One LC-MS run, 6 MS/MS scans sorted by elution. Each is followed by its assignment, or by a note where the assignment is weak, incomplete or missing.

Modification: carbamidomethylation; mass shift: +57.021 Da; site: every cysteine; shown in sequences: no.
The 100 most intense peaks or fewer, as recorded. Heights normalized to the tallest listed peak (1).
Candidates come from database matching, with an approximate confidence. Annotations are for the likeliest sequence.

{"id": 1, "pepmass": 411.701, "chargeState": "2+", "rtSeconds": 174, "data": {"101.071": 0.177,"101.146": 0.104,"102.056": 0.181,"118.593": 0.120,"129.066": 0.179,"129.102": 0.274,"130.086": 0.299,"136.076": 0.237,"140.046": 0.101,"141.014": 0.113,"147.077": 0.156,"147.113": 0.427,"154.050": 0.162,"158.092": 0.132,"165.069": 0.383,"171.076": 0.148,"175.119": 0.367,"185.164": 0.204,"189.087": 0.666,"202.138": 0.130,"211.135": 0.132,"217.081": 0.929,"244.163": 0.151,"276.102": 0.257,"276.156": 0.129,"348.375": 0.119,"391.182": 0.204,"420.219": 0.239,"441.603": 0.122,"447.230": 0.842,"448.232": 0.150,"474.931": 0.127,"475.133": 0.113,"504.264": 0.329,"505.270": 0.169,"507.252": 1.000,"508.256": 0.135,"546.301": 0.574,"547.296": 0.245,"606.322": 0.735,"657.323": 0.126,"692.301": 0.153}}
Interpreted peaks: 102.06 imm. E, 158.09 y(1)-17, 175.12 y(1), 189.09 a(2), 217.08 b(2), 420.22 y(4), 507.25 y(5), 508.26 y(5) iso1, 606.32 y(6)
Call: SEVSSASR (confidence 0.75); else something unlisted (confidence 0.25)
Measured neutral mass: 821.387 Da

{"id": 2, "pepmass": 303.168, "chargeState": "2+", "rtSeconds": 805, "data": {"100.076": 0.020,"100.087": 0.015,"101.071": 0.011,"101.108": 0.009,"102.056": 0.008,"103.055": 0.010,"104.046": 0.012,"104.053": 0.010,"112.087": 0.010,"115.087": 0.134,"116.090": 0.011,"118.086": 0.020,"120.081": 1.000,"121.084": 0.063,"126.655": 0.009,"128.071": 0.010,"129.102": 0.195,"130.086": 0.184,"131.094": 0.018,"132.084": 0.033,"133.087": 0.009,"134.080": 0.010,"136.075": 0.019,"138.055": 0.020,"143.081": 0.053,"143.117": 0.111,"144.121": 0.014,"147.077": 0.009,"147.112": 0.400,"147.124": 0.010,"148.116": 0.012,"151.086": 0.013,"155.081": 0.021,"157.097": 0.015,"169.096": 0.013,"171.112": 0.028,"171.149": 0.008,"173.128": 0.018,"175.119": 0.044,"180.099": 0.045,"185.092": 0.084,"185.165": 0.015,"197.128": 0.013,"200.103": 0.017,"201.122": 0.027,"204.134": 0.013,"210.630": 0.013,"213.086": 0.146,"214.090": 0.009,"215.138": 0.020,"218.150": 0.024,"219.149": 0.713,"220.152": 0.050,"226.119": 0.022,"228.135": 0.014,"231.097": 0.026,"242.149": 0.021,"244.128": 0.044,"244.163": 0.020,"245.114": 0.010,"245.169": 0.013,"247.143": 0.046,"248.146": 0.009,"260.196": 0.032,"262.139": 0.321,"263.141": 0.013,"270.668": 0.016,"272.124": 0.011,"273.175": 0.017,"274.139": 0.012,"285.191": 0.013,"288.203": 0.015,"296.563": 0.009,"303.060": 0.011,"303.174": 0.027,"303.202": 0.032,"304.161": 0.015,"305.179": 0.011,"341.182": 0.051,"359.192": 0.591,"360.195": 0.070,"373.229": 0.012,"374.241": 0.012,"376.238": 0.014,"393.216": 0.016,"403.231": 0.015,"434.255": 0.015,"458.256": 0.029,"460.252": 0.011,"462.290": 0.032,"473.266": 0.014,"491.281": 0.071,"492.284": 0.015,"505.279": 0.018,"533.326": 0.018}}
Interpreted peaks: none made
Call: no confident match
Measured neutral mass: 604.321 Da

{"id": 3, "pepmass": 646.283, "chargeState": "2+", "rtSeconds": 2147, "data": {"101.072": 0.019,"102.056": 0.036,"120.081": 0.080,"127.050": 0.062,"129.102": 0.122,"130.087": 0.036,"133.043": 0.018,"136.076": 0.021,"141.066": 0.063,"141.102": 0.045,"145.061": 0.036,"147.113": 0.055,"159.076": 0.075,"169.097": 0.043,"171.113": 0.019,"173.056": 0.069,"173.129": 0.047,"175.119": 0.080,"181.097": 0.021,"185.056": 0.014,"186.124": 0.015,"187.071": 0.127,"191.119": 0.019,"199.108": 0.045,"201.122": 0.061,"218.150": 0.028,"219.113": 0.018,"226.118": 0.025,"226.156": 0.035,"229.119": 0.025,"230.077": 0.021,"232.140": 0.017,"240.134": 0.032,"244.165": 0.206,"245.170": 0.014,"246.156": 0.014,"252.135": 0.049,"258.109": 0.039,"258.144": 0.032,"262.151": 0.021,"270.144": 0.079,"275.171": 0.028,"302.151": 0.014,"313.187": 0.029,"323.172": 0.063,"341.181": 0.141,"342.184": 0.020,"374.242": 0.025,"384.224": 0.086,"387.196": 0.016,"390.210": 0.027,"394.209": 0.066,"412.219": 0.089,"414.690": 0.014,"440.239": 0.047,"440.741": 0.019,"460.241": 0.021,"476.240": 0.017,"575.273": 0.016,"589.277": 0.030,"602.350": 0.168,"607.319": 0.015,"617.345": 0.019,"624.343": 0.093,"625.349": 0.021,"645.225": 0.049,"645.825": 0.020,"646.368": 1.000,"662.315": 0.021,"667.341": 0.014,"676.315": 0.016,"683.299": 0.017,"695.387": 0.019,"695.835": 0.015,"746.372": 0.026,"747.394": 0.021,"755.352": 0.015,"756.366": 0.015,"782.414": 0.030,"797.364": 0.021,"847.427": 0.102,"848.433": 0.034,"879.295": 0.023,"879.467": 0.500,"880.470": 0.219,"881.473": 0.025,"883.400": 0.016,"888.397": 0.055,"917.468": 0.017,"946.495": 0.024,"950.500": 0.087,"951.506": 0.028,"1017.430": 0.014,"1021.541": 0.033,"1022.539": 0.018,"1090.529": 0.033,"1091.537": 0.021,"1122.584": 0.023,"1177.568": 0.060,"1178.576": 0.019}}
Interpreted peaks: none made
Call: unknown
Measured neutral mass: 1290.551 Da

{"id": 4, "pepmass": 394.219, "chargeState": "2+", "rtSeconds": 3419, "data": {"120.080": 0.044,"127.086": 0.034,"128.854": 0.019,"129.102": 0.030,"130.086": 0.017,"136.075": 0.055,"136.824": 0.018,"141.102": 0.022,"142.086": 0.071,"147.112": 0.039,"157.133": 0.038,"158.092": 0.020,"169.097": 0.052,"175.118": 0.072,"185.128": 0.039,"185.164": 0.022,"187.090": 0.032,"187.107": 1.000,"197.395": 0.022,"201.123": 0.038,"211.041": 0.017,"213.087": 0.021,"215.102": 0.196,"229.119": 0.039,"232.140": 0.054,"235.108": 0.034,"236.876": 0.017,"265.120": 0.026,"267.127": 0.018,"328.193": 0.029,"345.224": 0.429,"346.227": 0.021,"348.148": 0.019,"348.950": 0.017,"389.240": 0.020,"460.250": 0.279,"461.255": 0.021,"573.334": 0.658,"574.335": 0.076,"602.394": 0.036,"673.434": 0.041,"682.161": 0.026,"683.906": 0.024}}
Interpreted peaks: 158.09 y(1)-17, 175.12 y(1), 187.11 a(2), 201.12 int LD-28, 215.10 b(2), 229.12 int LD, 232.14 y(2), 328.19 y(3)-17, 345.22 y(3), 346.23 y(3) iso1, 460.25 y(4), 461.26 y(4) iso1, 573.33 y(5), 574.34 y(5) iso1
Call: DVLDLGR (confidence 0.90)
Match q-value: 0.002; Measured neutral mass: 786.423 Da

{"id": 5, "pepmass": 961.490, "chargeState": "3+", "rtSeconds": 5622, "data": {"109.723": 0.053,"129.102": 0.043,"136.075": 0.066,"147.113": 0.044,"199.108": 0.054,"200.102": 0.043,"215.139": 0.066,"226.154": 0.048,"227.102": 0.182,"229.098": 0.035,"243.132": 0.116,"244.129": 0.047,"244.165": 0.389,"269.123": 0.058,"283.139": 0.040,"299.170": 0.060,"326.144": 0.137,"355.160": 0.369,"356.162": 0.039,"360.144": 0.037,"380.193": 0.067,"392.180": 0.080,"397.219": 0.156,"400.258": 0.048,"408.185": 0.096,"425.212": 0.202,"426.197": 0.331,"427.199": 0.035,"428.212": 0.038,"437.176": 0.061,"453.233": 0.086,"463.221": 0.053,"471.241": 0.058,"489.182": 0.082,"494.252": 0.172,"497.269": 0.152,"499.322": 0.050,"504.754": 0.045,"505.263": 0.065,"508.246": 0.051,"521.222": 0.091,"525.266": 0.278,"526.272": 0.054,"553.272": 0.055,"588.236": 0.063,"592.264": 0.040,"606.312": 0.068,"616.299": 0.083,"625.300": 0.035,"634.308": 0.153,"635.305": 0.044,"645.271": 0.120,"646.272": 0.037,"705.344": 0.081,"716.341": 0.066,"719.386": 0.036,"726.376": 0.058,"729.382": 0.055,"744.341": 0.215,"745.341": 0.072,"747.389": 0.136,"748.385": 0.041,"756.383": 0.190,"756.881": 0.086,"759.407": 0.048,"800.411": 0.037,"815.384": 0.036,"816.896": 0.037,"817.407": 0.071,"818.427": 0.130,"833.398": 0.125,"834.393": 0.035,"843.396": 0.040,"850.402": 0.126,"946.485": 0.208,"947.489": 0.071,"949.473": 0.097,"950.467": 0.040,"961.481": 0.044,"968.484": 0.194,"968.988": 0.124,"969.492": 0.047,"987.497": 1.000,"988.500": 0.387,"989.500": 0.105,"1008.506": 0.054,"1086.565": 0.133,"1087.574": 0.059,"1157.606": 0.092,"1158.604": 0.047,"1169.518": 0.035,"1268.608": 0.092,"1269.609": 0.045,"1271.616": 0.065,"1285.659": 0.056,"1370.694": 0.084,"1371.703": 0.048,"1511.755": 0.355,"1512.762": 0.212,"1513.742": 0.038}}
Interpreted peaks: none made
Call: no reliable match
Measured neutral mass: 2881.448 Da

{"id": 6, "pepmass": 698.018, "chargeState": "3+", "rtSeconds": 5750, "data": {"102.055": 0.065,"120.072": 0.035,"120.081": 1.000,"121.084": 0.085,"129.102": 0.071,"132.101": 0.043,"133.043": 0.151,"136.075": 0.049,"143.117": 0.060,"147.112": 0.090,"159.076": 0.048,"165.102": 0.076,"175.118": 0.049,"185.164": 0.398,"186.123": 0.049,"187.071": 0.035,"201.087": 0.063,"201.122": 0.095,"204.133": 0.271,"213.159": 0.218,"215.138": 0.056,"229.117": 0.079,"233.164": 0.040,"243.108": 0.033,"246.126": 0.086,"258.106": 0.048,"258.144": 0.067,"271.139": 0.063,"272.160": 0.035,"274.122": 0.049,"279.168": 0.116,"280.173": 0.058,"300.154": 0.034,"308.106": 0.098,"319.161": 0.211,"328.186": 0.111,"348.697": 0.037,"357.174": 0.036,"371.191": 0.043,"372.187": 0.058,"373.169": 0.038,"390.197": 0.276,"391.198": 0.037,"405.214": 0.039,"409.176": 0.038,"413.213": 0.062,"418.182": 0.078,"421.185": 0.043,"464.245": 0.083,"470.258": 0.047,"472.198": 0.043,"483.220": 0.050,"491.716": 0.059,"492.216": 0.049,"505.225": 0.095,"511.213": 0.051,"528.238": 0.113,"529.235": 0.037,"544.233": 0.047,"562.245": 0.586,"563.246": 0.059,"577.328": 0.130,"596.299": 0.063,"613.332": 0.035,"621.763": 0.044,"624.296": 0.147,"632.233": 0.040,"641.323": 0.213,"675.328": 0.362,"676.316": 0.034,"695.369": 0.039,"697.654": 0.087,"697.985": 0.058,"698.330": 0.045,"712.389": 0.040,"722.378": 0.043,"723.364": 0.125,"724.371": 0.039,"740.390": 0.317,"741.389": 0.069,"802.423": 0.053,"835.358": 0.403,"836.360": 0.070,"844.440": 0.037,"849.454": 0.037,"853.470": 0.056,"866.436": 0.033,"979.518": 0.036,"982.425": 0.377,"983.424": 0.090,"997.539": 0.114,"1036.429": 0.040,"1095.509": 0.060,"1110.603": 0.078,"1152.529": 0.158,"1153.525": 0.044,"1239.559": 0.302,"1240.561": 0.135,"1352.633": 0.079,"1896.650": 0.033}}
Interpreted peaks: none made
Call: none found
Measured neutral mass: 2091.032 Da

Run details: The sample derives from Marchantia polymorpha. The sample: run type: fraction series; material: thallus with rhizoids; pooled conditions: Tak-1, Tak-2, Mpfer-1, Mpmri-1; extract: strong cation exchange fractionation; fraction: SCX fraction 5. For digestion, trypsin was used. The peptide ions were fragmented by HCD; the mass spectrometer was Q Exactive Plus.